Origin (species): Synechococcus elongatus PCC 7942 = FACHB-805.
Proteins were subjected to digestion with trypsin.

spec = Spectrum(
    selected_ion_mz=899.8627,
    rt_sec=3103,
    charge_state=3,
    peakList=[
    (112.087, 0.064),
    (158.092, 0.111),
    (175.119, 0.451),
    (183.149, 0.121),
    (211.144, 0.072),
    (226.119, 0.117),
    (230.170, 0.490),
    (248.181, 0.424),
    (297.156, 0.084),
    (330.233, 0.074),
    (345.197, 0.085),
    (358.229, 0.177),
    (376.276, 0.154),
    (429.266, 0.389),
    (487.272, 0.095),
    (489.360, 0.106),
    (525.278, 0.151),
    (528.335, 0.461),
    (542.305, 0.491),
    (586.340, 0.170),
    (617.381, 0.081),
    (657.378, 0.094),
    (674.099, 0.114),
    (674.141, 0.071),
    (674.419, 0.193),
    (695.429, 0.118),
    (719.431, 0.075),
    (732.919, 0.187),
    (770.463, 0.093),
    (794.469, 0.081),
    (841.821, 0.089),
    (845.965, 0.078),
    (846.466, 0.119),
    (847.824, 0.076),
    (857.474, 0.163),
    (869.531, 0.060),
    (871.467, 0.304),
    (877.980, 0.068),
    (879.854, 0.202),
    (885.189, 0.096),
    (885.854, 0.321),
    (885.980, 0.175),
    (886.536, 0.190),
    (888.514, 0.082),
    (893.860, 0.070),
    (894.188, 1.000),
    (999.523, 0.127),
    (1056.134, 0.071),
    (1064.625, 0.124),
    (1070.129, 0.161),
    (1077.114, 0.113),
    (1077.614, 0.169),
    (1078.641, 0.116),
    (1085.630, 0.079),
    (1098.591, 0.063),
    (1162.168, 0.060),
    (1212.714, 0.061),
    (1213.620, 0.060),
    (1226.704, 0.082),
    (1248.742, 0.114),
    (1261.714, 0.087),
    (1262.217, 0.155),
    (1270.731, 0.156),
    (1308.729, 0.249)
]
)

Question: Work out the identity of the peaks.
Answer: Imm-R-17 (112.087), y1-17 (158.092), y1 (175.119), internal PL-28 (183.149), internal PL (211.144), internal PQ (226.119), whole tag (230.170), internal PQA (297.156), a1 (330.233), b1 (358.229), b2 (429.266), y5-17 (525.278), b3 (528.335), y5 (542.305), b9^2 (617.381), b10^2 (695.429), y14^2 (732.919), y16^2 (845.965), y16^2+i (846.466), b14-18^2 (869.531), precursor-18^3 (893.860), precursor-17^3 (894.188), y10 (999.523), b18-17^2 (1070.129), y20-17^2 (1077.114), y20-17^2+i (1077.614), b18^2 (1078.641), y20^2 (1085.630), y11 (1098.591), y22-17^2 (1162.168), y13 (1308.729)

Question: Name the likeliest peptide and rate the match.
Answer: {"(tmt)-QAVPLLRPERPLVGTGLEPQAAR": "almost certain, 99%"}